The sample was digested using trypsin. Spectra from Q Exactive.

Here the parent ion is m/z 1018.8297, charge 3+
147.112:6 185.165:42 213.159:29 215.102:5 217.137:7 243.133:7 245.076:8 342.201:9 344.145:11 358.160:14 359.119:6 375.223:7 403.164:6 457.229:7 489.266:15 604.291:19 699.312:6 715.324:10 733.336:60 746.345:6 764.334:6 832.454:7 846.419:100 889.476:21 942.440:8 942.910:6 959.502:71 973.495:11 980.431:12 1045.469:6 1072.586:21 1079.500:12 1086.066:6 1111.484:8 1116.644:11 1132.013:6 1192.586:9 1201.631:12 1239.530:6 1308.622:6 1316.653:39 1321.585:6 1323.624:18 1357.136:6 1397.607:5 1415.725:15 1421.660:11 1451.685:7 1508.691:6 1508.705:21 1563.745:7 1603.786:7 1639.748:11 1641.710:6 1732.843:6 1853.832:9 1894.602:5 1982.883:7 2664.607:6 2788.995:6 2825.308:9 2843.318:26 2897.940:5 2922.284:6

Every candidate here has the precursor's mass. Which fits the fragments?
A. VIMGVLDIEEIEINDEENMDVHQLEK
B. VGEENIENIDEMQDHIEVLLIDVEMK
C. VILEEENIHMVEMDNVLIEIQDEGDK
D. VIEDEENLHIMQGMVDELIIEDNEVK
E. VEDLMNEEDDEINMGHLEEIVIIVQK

D, namely VIEDEENLHIMQGMVDELIIEDNEVK. b and y ions that find a matching peak: 3 for A, 1 for B, 3 for C, 26 for D and 3 for E.

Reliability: fairly high
Marked peaks: 846.419 -> y7, 959.502 -> y8, 733.336 -> y6, 185.165 -> a2, 1316.653 -> y11, 213.159 -> b2, 1072.586 -> y9, 1508.705 -> b13, 604.291 -> y5, 1323.624 -> b11, 489.266 -> y4, 1415.725 -> y12, 358.160 -> int(IED), 1079.500 -> b9, 1201.631 -> y10, 344.145 -> int(VDE), 1639.748 -> b14, 1421.660 -> y24++, 1853.832 -> b16, 1192.586 -> b10, 342.201 -> b3, 245.076 -> int(ED), 942.440 -> b8, 1451.685 -> b12, 243.133 -> int(IE), 457.229 -> b4, 1603.786 -> y14, 1982.883 -> b17, 375.223 -> y3, 1357.136 -> y23++, 359.119 -> int(EDN), 403.164 -> int(GMVD), 147.112 -> y1, 746.345 -> b13-NH3++, 215.102 -> int(VD)